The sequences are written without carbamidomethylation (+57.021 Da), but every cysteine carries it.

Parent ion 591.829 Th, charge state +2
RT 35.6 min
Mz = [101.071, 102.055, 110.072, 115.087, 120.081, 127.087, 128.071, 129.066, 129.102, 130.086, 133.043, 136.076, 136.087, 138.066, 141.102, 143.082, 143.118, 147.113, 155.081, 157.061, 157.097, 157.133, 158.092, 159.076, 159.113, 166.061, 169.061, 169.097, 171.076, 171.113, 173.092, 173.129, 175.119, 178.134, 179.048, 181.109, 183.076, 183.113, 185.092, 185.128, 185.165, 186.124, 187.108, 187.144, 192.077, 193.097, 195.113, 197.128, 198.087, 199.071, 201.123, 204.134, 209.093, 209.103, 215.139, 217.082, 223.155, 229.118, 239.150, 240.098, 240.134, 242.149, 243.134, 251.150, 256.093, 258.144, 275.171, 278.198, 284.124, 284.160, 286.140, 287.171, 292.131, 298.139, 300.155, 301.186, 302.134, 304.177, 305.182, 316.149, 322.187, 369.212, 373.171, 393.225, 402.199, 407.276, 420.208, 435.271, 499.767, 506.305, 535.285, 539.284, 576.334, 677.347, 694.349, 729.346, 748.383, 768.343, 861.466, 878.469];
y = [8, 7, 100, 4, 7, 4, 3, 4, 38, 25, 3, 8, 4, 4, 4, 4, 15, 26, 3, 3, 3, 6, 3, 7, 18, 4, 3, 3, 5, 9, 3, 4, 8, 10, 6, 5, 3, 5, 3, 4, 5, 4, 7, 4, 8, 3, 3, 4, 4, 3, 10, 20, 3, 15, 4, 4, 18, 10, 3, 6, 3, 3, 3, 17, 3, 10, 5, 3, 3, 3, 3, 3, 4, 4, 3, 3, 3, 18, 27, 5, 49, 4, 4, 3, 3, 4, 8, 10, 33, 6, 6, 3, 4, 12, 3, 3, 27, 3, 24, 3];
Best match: IAHLASGLDTGK 0.99
Mods: none
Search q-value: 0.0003
Source protein: Sodium/potassium-transporting ATPase subunit alpha (bma-eat-6, A0A0K0J331)
Location: 259-270
Taxon: Brugia malayi
Precursor neutral mass: 1181.643 Da
Fragment assignments:
110.072	imm(H)
322.187	b3
129.102	y1-H2O
499.767	y10++
748.383	y8
305.182	y3
147.113	y1
130.086	y1-NH3
861.466	y9
204.134	y2
223.155	HL-CO internal
304.177	b3-H2O
251.150	HL internal
209.103	AH internal
143.118	GL-CO internal
677.347	y7
435.271	b4
201.123	LD-CO internal
229.118	LD internal
258.144	SGL internal
171.113	GL internal
420.208	y4
187.108	y2-NH3
159.076	AS internal
535.285	y11++
157.133	a2
506.305	b5
181.109	AH-CO internal
373.171	SGLD internal
217.082	DT internal
185.128	b2
407.276	a4
186.124	y2-H2O
878.469	b9
402.199	y4-H2O
240.134	SGL-H2O internal
286.140	GLD internal
393.225	AHLA internal
287.171	y3-H2O
199.071	DT-H2O internal

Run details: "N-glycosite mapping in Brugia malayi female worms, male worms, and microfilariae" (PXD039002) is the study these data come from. Taxonomy: Brugia malayi. Experimental condition: material: microfilariae; time: microfilariae; treatment: PNGase F deglycosylation in 18O water; extract: total tryptic peptides (no enrichment). Digestion: trypsin. Setup: Q Exactive, HCD.